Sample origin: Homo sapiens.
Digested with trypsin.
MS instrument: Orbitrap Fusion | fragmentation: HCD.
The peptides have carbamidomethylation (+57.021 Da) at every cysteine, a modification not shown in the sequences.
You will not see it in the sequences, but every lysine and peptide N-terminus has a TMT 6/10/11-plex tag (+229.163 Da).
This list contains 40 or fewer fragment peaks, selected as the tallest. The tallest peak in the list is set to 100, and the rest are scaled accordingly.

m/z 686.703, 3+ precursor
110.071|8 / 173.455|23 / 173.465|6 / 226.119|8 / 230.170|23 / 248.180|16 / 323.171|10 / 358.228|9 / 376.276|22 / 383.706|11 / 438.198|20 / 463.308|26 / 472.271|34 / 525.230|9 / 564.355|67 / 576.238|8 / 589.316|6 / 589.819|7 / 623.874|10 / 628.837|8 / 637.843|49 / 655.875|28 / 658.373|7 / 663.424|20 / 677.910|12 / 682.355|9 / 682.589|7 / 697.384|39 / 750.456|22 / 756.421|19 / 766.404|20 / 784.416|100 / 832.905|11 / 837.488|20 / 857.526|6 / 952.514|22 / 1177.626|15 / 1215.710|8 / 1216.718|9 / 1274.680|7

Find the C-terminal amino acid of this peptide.
Lysine, i.e. K.

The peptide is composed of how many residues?
15 residues.

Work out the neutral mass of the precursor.
Mass (neutral) 2057.087 Da, computed as (m/z − 1.00728) × 3.

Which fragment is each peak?
y1 (376.276), y2 (463.308), y3 (564.355), y4 (663.424), y5 (750.456), y6 (837.488), y7 (952.514), y9 (1177.626), y9++ (589.316), y10 (1274.680), y10++ (637.843), b1 (358.228), b2 (472.271), b4 (697.384), b5 (784.416), y10-H2O++ (628.837), b5-H2O (766.404), a5 (756.421), internal PQ (226.119), internal PPQ (323.171), internal PPQD (438.198), internal PPQDS (525.230), whole tag (230.170), y9++ M+1 (589.819)

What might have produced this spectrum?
{"QNPQSPPQDSSVTSK": "confident"}

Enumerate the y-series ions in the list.
y1, y2, y3, y4, y5, y6, y7, y9 and y10.

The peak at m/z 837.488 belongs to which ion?
m/z 837.488 = y6; the last 6 residues (SSVTSK), charge 1+.